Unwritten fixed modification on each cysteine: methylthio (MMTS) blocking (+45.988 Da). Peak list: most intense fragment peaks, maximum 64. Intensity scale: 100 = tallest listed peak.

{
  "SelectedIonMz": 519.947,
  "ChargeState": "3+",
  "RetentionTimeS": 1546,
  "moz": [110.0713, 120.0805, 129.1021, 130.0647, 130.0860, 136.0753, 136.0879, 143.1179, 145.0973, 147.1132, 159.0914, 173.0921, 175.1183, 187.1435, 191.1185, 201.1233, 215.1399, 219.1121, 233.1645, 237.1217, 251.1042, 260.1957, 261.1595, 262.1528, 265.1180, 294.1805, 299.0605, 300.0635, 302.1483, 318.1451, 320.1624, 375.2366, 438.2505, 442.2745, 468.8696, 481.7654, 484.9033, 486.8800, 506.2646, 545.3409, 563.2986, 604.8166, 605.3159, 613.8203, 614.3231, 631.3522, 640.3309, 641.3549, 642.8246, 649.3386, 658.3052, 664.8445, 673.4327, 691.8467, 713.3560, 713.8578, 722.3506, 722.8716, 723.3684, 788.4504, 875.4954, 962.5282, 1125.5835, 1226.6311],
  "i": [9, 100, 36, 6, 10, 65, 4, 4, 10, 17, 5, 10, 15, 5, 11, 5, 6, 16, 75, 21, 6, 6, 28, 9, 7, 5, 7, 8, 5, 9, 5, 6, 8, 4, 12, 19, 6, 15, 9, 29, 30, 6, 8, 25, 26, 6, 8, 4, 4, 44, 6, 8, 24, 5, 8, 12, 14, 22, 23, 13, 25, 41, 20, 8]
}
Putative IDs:
- IFATYSSDKGLISR (0.99)
PTMs: none | Formula: C70H112N18O22 | Bonds covered: 12 of 13 | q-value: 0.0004 | Source protein: LINE-1 retrotransposable element ORF2 protein (O00370) | Position in protein: 1039-1052
Fragment assignments:
m/z 120.0805: imm F
m/z 136.0753: imm Y
m/z 145.0973: internal-AT-28
m/z 173.0921: internal-AT
m/z 175.1183: y1
m/z 191.1185: internal-FA-28
m/z 201.1233: internal-IS
m/z 219.1121: internal-FA
m/z 233.1645: a2
m/z 237.1217: internal-TY-28
m/z 251.1042: internal-YS
m/z 261.1595: b2
m/z 262.1528: y2
m/z 265.1180: internal-TY
m/z 375.2366: y3
m/z 438.2505: y8(2+)
m/z 481.7654: y9(2+)
m/z 545.3409: y5
m/z 563.2986: y10(2+)
m/z 604.8166: y11-18(2+)
m/z 605.3159: y11-17(2+)
m/z 613.8203: y11(2+)
m/z 614.3231: y11(2+) iso1
m/z 640.3309: b12-17(2+)
m/z 649.3386: y12(2+)
m/z 673.4327: y6
m/z 713.8578: y13-18(2+)
m/z 722.8716: y13(2+)
m/z 723.3684: y13(2+) iso1
m/z 788.4504: y7
m/z 875.4954: y8
m/z 962.5282: y9
m/z 1125.5835: y10
m/z 1226.6311: y11

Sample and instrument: The origin of the sample is Homo sapiens. Recombinant full-length ORF2p (expressed in Sf9 insect cells) cross-linked with BS3, digested, analysed by LC-MS/MS on an Orbitrap Exploris 480 for cross-link identification. The sample: material: purified full-length ORF2p protein; treatment: BS3 cross-linker. Digestion protease: trypsin. MS/MS on Orbitrap Exploris 480, fragmentation by HCD.